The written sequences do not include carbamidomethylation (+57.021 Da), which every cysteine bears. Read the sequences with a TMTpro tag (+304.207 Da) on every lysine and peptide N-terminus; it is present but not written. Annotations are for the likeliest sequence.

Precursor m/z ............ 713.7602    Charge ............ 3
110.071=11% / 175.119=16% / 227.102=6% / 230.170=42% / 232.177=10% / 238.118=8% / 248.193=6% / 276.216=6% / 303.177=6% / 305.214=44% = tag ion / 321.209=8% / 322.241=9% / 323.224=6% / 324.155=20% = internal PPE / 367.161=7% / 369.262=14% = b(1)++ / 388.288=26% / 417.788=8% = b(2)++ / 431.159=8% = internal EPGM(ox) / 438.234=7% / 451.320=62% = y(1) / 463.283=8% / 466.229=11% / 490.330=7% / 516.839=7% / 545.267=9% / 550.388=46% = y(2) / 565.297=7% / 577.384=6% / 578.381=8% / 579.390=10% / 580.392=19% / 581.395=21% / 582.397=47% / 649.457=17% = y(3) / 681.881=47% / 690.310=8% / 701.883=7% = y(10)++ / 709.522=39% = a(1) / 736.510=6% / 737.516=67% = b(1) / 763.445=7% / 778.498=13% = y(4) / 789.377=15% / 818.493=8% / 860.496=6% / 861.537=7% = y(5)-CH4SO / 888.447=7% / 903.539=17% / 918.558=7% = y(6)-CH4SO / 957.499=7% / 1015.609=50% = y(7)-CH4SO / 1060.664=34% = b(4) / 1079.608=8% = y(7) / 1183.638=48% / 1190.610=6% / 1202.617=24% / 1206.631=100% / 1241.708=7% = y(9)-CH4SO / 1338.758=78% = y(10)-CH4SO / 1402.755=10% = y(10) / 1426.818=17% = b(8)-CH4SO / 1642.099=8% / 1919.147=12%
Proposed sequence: KPPEPGM(ox)EVVK
Confidence: firm, 99%
Modifications: oxidation on M7
Share of listed intensity explained: 46%
Cleavages seen: 7 of 10
Measured neutral mass: 2138.259 Da

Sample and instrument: Origin (species): Mus musculus. The sample: material: chondrocytes; extract: total protein (unenriched); fraction: 08. Digestion of the proteins employed trypsin. The mass spectrometer was Orbitrap Fusion Lumos.